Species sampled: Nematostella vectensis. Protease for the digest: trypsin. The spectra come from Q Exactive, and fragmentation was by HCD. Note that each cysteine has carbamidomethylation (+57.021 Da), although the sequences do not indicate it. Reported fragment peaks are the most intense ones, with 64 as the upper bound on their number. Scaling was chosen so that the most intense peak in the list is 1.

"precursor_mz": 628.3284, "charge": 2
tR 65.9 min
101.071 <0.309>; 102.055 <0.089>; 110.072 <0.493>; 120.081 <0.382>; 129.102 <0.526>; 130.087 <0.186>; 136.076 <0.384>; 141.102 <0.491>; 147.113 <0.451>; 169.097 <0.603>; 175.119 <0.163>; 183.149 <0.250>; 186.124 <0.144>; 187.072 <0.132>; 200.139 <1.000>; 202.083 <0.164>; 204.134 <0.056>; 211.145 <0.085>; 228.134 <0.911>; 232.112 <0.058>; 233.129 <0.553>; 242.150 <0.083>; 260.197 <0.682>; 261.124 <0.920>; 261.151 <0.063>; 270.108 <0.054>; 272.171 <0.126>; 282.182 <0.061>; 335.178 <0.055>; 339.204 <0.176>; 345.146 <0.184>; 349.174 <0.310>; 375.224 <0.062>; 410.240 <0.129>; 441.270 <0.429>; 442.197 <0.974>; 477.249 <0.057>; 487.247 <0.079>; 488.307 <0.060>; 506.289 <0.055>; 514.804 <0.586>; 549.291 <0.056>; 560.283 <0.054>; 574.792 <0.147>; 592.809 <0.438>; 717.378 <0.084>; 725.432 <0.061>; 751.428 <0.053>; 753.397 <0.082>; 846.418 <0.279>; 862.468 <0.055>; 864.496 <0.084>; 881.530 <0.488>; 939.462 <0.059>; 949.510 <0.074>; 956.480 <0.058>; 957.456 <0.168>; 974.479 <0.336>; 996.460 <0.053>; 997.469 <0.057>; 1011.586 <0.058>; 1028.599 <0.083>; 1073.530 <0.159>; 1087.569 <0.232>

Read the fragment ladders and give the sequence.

Neutral mass 1254.642 Da (precursor m/z 628.3284, 2+).

y ions read from the C-terminal end; the starting point is water plus a proton (19.018):
y1 147.113: +128.095 = K
y2 260.197: +113.084 = L/I
y3 375.224: +115.027 = D
y4 488.307: +113.083 = L/I
y6 717.378: +229.071 = maybe D + N; order not shown
y7 846.418: +129.040 = E
y8 974.479: +128.061 = Q
y9 1087.569: +113.090 = L/I
Last y ion to whole peptide (MH+): 168.08 = maybe A + P; order not shown

b series, N-terminal residue first, counted from a proton (1.007):
b2 169.097: +168.090 = maybe A + P; order not shown
b3 282.182: +113.085 = L/I
b4 410.240: +128.058 = Q
b 996.460: +586.220 = unidentified residues
Between the last b ion and the whole peptide (MH+ - H2O): 241.18 = maybe K + L/I; order not shown

Together the steps give [gap 168.090]LQE[gap 229.071]LDLK, with each open stretch written as its mass. Mass does not tell L from I, so L stands for either.

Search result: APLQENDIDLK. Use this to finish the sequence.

Gap 168.090 -> AP (168.090)
Gap 229.071 -> ND (229.070)
Whole peptide: calculated 1254.646 Da, measured 1254.642.

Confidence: secure
What each peak is: 260.197: y_2, 169.097: b_2, 129.102: y_1-H2O, 141.102: a_2, 147.113: y_1, 592.809: y_10++, 974.479: y_8, 101.071: imm. Q, 846.418: y_7, 1087.569: y_9, 130.087: y_1-NH3, 339.204: internal PLQ, 957.456: y_8-NH3, 410.240: b_4, 102.055: imm. E, 717.378: y_6, 375.224: y_3, 282.182: b_3, 488.307: y_4, 997.469: b_9 13C, 996.460: b_9